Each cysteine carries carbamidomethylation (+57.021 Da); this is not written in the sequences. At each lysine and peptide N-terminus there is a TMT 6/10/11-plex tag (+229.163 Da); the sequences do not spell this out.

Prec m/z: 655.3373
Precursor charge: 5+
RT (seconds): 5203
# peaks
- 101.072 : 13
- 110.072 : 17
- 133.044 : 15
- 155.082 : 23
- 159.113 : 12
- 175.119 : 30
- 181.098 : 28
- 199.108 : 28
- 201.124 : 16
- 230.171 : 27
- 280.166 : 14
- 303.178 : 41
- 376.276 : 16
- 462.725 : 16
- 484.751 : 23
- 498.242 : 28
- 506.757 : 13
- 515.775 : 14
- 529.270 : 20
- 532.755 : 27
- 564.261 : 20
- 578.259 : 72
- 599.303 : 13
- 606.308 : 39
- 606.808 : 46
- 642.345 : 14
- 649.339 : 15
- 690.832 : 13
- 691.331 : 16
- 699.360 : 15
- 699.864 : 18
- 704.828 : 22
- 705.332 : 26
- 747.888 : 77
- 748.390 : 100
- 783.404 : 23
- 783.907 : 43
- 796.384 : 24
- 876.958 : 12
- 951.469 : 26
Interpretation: RLS[Phospho]EEACPGVLSVAPTVTQPPGREEQR, 0.90
Theoretical neutral mass: 3271.6223 Da
Precursor mass error: +8.5 ppm
Backbone bonds with an ion: 11 of 26
From protein: A-kinase anchor protein 1, mitochondrial (Akap1, O08715)
Precursor neutral mass: 3271.650 Da
Peak identities: 175.119 = y1 | 303.178 = y2 | 484.751 = y8++ | 599.303 = y10++ | 699.360 = y12++ | 747.888 = y13++ | 783.404 = y14++ | 462.725 = b5++ | 498.242 = b6++ | 578.259 = b7++ | 704.828 = b10++ | 951.469 = y8-NH3 | 529.270 = b7-H3PO4++ | 606.308 = b9-H3PO4++ | 155.082 = int PG | 181.098 = int PT-H2O | 199.108 = int PT | 201.124 = int LS | 101.072 = imm(Q) | 133.044 = imm(C(cam)) | 230.171 = whole tag | 606.808 = b9-H3PO4++ isotope | 699.864 = y12++ isotope | 705.332 = b10++ isotope | 748.390 = y13++ isotope | 783.907 = y14++ isotope

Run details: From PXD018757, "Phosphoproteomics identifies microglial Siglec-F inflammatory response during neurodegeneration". The sample derives from Mus musculus. Enzymatic digestion was performed using trypsin. Spectra were acquired by HCD fragmentation.